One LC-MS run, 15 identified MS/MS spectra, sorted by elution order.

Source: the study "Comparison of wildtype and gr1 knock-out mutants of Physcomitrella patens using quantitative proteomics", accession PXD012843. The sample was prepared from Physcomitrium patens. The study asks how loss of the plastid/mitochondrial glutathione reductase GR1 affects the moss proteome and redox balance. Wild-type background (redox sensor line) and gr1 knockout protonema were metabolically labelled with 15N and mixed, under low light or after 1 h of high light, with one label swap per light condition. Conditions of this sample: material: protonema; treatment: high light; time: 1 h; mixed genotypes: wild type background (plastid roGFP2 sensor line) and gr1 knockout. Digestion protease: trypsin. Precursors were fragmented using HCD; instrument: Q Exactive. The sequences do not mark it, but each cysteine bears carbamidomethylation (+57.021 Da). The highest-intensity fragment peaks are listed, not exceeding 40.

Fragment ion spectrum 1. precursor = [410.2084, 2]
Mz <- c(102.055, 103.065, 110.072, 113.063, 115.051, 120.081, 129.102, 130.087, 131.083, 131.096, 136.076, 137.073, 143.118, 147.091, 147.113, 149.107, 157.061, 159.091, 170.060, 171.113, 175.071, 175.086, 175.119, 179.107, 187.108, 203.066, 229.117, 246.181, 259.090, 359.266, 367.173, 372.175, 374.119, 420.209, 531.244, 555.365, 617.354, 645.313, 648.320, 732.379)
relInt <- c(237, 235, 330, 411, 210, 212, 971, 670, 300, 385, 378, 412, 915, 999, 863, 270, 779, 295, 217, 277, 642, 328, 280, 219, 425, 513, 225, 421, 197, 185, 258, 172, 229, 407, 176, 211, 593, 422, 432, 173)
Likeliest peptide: SDEEIVK
Assignment confidence: almost certain
Share of listed intensity explained: 36%
Marked peaks: 102.055 Imm-E; 129.102 y1-H2O; 130.087 y1-NH3; 147.113 y1; 175.071 a2; 203.066 b2; 246.181 y2; 359.266 y3; 372.175 int EEI; 374.119 int DEE; 617.354 y5; 732.379 y6

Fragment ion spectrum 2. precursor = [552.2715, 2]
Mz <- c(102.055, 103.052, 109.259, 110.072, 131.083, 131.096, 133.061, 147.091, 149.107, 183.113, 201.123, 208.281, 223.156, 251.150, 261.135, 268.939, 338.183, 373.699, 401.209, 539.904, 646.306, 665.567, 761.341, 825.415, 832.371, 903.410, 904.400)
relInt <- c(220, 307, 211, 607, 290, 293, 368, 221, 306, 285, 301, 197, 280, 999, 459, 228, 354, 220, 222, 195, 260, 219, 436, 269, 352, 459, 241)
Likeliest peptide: ISAADGSTPER
Assignment confidence: almost certain
Share of listed intensity explained: 29%
Marked peaks: 102.055 Imm-E; 183.113 b2-H2O; 201.123 b2; 401.209 y3; 646.306 y6; 761.341 y7; 832.371 y8; 903.410 y9

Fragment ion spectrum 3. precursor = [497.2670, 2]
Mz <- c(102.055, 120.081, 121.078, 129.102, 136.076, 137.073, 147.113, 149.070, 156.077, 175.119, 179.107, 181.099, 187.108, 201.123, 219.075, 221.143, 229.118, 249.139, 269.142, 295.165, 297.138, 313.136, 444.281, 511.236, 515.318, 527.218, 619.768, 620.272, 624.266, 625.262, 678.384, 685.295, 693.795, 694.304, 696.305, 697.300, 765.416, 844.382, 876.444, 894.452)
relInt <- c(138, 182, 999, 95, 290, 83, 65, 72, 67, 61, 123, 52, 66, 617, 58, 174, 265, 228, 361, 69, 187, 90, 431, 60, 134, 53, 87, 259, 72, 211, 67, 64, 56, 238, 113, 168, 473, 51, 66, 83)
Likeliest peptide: VESYAPSLK
Assignment confidence: almost certain
Share of listed intensity explained: 39%
Marked peaks: 102.055 Imm-E; 129.102 y1-H2O; 136.076 Imm-Y; 147.113 y1; 201.123 a2; 229.118 b2; 444.281 y4; 515.318 y5; 678.384 y6; 765.416 y7; 876.444 y8-H2O; 894.452 y8

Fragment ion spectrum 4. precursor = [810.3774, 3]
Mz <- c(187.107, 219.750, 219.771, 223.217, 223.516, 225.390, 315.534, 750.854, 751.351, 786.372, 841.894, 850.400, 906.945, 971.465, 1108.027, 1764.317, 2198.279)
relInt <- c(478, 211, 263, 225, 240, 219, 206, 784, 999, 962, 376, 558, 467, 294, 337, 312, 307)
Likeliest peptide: DVSGEELQAPASEQRPASGSEER
Assignment confidence: highly likely
Share of listed intensity explained: 68%
Marked peaks: 187.107 a2; 750.854 y14²⁺; 751.351 y14²⁺+i; 786.372 y15²⁺; 841.894 y16-NH3²⁺; 850.400 y16²⁺; 906.945 y17²⁺; 971.465 y18²⁺

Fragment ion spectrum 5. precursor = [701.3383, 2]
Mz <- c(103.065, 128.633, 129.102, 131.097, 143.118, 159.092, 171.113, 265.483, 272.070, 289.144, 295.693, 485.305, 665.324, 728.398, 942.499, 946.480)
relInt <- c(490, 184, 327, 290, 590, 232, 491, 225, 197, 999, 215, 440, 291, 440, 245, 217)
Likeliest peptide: AVECDVGGEPGLAK
Assignment confidence: highly likely
Share of listed intensity explained: 43%
Marked peaks: 129.102 y1-H2O; 143.118 a2; 171.113 b2; 485.305 y5; 728.398 y8; 942.499 y10

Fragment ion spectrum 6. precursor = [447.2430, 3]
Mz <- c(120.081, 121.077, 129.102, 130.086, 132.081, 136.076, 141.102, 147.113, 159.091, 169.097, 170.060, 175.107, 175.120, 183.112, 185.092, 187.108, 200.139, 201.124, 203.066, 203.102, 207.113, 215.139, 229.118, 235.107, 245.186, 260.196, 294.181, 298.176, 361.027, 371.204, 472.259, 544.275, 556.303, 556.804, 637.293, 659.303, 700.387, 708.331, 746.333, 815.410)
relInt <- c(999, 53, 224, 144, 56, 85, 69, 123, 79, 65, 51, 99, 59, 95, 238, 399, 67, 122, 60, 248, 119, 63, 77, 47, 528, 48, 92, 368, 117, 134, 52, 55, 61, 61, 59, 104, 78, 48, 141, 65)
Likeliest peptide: IDPAKDPEDVIK
Assignment confidence: almost certain
Share of listed intensity explained: 28%
Marked peaks: 129.102 y1-H2O; 130.086 y1-NH3; 147.113 y1; 201.124 a2; 229.118 b2; 260.196 y2; 298.176 a3; 371.204 y10³⁺; 472.259 y8²⁺; 556.303 y10²⁺; 556.804 y10²⁺+i; 700.387 y6; 815.410 y7

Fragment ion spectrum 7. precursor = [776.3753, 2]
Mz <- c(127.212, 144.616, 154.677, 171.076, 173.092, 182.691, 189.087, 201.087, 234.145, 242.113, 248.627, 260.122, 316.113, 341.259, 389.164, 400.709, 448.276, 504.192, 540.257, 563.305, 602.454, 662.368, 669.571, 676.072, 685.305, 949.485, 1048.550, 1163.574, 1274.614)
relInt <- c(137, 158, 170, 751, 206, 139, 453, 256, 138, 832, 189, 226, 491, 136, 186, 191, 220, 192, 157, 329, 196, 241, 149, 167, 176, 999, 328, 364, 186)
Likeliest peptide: STAEDVTADVDLTSK
Assignment confidence: almost certain
Share of listed intensity explained: 77%
Marked peaks: 171.076 b2-H2O; 173.092 int TA; 189.087 b2; 201.087 int AE; 234.145 y2; 242.113 b3-H2O; 260.122 b3; 316.113 int AED; 389.164 b4; 448.276 y4; 504.192 b5; 563.305 y5; 662.368 y6; 949.485 y9; 1048.550 y10; 1163.574 y11; 1274.614 y12-H2O

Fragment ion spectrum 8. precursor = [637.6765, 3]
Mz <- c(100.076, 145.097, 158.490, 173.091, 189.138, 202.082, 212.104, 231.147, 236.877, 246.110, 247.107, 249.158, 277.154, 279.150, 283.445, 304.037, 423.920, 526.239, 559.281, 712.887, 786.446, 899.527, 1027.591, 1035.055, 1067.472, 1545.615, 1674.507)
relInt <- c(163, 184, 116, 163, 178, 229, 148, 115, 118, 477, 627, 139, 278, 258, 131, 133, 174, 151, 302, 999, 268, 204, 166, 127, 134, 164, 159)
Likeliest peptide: ATSNIPNWQIVKPETGR
Assignment confidence: highly likely
Share of listed intensity explained: 39%
Marked peaks: 145.097 a2; 173.091 b2; 526.239 int PNWQ; 559.281 y5; 712.887 y12²⁺; 786.446 y7; 899.527 y8; 1027.591 y9

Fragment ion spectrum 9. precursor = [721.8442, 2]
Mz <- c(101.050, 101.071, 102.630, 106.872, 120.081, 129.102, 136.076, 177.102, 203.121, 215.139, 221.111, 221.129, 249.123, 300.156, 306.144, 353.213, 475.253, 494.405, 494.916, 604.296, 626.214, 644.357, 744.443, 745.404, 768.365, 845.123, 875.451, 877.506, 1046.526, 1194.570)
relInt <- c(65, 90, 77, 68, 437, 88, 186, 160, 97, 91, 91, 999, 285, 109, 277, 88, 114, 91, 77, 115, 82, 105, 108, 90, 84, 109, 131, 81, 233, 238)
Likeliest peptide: TFGFDTAVEEAQK
Assignment confidence: highly likely
Share of listed intensity explained: 59%
Marked peaks: 101.071 Imm-Q; 120.081 Imm-F; 129.102 y1-H2O; 221.129 a2; 249.123 b2; 300.156 int AVE; 306.144 b3; 475.253 y4; 604.296 y5; 875.451 y8; 1194.570 y11

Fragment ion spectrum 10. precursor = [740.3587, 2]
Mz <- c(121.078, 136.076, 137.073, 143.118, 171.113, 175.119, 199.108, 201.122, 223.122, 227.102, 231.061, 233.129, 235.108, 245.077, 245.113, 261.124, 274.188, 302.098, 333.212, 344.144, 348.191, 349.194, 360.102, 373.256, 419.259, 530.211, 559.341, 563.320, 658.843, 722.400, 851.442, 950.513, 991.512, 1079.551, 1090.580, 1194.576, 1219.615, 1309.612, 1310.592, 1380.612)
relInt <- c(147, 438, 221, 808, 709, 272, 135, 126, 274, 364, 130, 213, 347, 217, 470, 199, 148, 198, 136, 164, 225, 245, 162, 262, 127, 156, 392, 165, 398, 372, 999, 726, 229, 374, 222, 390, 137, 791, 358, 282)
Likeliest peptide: VADDEVEYWVVR
Assignment confidence: almost certain
Share of listed intensity explained: 61%
Marked peaks: 136.076 Imm-Y; 143.118 a2; 171.113 b2; 175.119 y1; 231.061 int DD; 245.077 int DE; 274.188 y2; 302.098 int ADD; 344.144 int DEV; 360.102 int DDE; 373.256 y3; 530.211 b5; 559.341 y4; 722.400 y5; 851.442 y6; 950.513 y7; 1079.551 y8; 1194.576 y9; 1309.612 y10

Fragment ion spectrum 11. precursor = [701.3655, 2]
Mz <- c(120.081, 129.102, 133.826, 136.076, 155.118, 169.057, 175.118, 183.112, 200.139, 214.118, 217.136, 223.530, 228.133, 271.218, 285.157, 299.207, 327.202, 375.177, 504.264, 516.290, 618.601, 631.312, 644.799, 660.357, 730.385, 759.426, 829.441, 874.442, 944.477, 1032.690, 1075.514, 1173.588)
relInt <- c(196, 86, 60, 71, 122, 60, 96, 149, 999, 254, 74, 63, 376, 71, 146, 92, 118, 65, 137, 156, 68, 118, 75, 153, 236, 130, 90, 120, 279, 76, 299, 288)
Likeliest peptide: GGVIMDVVDAAQAR
Assignment confidence: almost certain
Share of listed intensity explained: 33%
Marked peaks: 175.118 y1; 214.118 b3; 299.207 a4; 327.202 b4; 516.290 y5; 631.312 y6; 730.385 y7; 829.441 y8; 944.477 y9; 1075.514 y10

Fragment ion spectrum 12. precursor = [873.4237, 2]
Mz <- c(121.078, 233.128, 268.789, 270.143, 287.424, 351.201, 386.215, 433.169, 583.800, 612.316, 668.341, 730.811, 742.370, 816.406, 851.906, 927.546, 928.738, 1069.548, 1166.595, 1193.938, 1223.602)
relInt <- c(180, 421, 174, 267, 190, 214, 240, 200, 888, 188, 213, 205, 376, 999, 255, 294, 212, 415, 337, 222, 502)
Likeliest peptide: FDPYGPPGVPGFEPNR
Assignment confidence: highly likely
Share of listed intensity explained: 62%
Marked peaks: 351.201 int PPGV; 386.215 y3; 433.169 int DPYG; 583.800 y11²⁺; 612.316 y12²⁺; 742.370 y14²⁺; 816.406 y7; 1069.548 y10; 1166.595 y11; 1223.602 y12

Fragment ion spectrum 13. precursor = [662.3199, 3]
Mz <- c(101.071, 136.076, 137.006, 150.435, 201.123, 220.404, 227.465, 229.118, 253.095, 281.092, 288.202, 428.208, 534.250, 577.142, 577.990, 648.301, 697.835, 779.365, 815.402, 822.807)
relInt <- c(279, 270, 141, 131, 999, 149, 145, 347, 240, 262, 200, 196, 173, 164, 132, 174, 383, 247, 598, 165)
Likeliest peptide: DLQAYVLDDHPDWEIR
Assignment confidence: highly likely
Share of listed intensity explained: 72%
Marked peaks: 101.071 Imm-Q; 136.076 Imm-Y; 201.123 a2; 229.118 b2; 288.202 y2; 428.208 b4; 534.250 y8²⁺; 648.301 y10²⁺; 697.835 y11²⁺; 779.365 y12²⁺; 815.402 y6

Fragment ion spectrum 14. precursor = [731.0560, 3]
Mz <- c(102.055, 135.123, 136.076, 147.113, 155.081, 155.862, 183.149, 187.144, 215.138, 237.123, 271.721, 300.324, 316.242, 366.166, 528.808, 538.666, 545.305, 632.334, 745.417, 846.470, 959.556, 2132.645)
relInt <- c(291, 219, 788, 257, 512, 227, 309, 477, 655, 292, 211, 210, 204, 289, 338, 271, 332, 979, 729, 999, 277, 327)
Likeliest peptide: LTYTLDEIEGPLTISNGNLK
Assignment confidence: highly likely
Share of listed intensity explained: 75%
Marked peaks: 102.055 Imm-E; 136.076 Imm-Y; 147.113 y1; 155.081 int GP; 187.144 a2; 215.138 b2; 366.166 int TYT; 528.808 y10²⁺; 545.305 y5; 632.334 y6; 745.417 y7; 846.470 y8; 959.556 y9

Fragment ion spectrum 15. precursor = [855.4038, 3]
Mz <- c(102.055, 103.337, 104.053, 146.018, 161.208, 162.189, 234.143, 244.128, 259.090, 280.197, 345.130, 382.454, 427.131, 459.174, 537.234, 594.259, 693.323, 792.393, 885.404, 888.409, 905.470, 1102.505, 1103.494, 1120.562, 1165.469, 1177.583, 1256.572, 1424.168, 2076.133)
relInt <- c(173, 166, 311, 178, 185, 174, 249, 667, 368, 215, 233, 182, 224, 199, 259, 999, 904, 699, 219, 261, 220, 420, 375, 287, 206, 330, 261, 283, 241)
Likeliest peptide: EAEEVAQQIEEMGGSALVVGGDMSK
Assignment confidence: highly likely
Share of listed intensity explained: 58%
Marked peaks: 102.055 a1; 104.053 Imm-M; 234.143 y2; 259.090 int EE; 459.174 b4; 537.234 y5; 594.259 y6; 693.323 y7; 792.393 y8; 885.404 b8; 905.470 y9; 1120.562 y12; 1177.583 y13; 1256.572 b11